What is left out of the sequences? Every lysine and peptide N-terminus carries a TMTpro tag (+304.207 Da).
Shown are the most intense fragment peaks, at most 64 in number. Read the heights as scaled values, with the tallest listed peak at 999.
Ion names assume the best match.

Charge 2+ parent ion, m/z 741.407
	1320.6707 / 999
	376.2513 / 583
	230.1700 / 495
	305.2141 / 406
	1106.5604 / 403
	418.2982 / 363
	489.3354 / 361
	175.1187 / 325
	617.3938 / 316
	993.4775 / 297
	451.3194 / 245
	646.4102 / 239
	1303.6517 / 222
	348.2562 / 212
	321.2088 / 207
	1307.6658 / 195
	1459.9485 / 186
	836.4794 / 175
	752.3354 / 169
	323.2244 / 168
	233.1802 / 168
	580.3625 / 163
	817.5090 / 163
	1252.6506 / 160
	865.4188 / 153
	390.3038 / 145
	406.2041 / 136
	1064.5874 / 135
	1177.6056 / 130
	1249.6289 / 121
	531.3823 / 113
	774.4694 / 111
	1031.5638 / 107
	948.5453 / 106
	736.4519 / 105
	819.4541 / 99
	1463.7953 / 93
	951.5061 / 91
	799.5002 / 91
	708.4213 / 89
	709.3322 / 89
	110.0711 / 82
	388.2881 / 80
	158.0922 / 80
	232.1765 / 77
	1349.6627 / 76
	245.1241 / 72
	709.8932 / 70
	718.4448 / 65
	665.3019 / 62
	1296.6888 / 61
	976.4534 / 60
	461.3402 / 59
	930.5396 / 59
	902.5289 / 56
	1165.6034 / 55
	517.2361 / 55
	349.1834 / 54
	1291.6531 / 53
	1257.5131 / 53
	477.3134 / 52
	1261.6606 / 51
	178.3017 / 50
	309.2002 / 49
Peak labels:
158.09  y1-NH3+
175.12  y1+
245.12  y2-NH3+
305.21  tag ion
348.26  a1+
349.18  y3+
376.25  b1+
406.20  y4+
461.34  a2+
489.34  b2+
517.24  y5-NH3+
617.39  b3+
665.30  y6+
752.34  y7+
799.50  b5-H2O+
817.51  b5+
865.42  y8+
930.54  b6-H2O+
948.55  b6+
976.45  y9-NH3+
993.48  y9+
1106.56  y10+
Peptide: AIQLSMQGSSR
Confidence in the match: 99%
Elemental formula: C55[13C]7H109N17[15N]2O20S; Calculated monoisotopic mass: 1480.7993 Da; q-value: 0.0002; Neutral mass: 1480.799 Da

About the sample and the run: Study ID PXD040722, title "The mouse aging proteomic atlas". Derived from Mus musculus. Sample conditions: strain: C57BL/6J; genotype: wild type; mixed in run: ages 6, 15, 24 and 30 months. Cleavage enzyme: trypsin. Source instrument: Orbitrap Fusion Lumos.